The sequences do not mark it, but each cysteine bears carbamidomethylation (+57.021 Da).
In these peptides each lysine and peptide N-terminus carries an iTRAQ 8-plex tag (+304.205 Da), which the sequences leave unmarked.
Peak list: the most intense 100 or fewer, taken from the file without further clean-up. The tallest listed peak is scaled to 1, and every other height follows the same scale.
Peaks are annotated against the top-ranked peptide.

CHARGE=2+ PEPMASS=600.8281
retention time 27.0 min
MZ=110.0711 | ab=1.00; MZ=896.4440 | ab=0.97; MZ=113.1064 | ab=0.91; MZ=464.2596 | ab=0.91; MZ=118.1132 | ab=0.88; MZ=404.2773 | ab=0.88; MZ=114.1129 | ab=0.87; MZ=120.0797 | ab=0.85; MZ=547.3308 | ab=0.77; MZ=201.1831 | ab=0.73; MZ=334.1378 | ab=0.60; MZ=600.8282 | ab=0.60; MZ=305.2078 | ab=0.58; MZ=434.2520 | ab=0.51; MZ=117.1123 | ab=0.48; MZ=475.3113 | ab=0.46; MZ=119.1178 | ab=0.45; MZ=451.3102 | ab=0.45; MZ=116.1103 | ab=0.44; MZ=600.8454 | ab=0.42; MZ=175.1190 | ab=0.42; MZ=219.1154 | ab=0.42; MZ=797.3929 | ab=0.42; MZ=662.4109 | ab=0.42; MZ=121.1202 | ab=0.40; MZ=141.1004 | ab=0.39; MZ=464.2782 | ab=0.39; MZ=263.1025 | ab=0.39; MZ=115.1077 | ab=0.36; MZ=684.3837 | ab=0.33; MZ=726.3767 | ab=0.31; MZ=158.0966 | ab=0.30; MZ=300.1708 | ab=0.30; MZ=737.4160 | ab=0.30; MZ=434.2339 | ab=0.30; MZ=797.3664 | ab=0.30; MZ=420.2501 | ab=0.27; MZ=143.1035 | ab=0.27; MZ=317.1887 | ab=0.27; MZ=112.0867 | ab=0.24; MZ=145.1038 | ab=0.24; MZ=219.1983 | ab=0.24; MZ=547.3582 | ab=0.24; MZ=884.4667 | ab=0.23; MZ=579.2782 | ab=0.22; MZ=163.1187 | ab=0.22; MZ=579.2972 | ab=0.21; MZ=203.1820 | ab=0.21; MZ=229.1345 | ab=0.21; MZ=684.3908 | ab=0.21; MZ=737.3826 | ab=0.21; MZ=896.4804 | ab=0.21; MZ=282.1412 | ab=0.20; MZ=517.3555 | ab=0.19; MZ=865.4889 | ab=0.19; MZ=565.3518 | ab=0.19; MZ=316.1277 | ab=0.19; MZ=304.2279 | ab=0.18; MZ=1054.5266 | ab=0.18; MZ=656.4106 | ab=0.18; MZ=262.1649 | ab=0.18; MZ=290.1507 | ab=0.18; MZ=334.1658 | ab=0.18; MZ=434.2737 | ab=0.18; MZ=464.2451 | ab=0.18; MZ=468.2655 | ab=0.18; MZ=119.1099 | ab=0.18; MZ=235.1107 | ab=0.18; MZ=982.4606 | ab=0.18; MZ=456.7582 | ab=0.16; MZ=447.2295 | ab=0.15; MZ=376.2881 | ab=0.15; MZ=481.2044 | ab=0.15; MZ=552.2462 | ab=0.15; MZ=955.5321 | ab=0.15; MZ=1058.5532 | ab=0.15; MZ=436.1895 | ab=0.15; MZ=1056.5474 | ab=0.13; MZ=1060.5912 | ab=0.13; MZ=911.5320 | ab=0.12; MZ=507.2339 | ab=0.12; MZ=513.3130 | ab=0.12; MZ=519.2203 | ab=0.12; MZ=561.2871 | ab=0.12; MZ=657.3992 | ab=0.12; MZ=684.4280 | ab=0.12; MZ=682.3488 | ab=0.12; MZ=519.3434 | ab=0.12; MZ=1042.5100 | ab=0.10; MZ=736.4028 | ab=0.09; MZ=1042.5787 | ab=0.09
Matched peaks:
y1+ +R: 175.1190
y3+ +AA: 317.1887
y4+ +F: 464.2596
y5+ +D: 579.2972
y5++: 290.1507
y7+ +AF: 797.3929
b1+ +V: 404.2773
b2+ +A: 475.3113
b4+ +FD: 737.4160
b5+ +F: 884.4667
b6+ +A: 955.5321
y3-NH3+: 300.1708
y4-NH3+: 447.2295
y5-H2O+: 561.2871
a1+: 376.2881
int. AFD: 334.1378
int. AFDF: 481.2044
Imm-R-NH3: 112.0867
reporter ion: 113.1064
reporter ion: 114.1129
reporter ion: 115.1077
reporter ion: 116.1103
reporter ion: 117.1123
reporter ion: 118.1132
reporter ion: 119.1099
reporter ion: 119.1178
reporter ion: 121.1202
Best candidate: VAFDFAAR (very strong)
Modified residues: only the fixed ones | Molecular formula: C49[13C]7H85N14[15N]O14 | Calculated monoisotopic mass: 1199.6606 Da | Error: -15.7 ppm | Share of listed intensity explained: 38% | Backbone bonds with an ion: 7 of 7 | Observed mass: 1199.642 Da | Residues the ladder does not order: none

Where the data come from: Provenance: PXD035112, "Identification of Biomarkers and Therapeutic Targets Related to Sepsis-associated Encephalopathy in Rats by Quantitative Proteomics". The origin of the sample is Rattus norvegicus. The protease here was trypsin. Instrument = TripleTOF 5600.